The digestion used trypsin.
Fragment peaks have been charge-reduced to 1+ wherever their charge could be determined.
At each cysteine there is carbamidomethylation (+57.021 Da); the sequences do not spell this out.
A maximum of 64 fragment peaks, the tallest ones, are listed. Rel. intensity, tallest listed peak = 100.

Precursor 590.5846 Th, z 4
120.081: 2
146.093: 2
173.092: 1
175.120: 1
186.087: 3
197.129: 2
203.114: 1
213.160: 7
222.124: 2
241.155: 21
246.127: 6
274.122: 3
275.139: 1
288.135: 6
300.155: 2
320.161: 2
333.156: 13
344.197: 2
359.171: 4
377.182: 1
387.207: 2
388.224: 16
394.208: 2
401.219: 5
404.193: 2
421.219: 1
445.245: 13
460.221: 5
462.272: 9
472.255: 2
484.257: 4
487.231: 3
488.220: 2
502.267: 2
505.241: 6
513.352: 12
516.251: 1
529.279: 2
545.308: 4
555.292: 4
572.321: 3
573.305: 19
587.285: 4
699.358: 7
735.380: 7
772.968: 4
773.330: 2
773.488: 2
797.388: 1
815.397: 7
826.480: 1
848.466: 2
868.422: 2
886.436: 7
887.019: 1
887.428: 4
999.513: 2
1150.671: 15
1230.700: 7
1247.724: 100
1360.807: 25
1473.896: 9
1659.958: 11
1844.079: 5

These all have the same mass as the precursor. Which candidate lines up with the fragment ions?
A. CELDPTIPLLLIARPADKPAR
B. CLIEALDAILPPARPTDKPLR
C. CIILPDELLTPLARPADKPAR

Best fit: B

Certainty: 99%
Annotation: y1 175.120 | a2 246.127 | b2 274.122 | internal-ALD 300.155 | b3 387.207 | y4 513.352 | b4 516.251 | b5 587.285 | y14++ 772.968 | b7-H2O 797.388 | b7 815.397 | y7 826.480 | b8-H2O 868.422 | b8 886.436 | y16++ 887.019 | b9 999.513 | y10 1150.671 | y11-NH3 1230.700 | y11 1247.724 | y12 1360.807 | y13 1473.896 | y15 1659.958 | y17 1844.079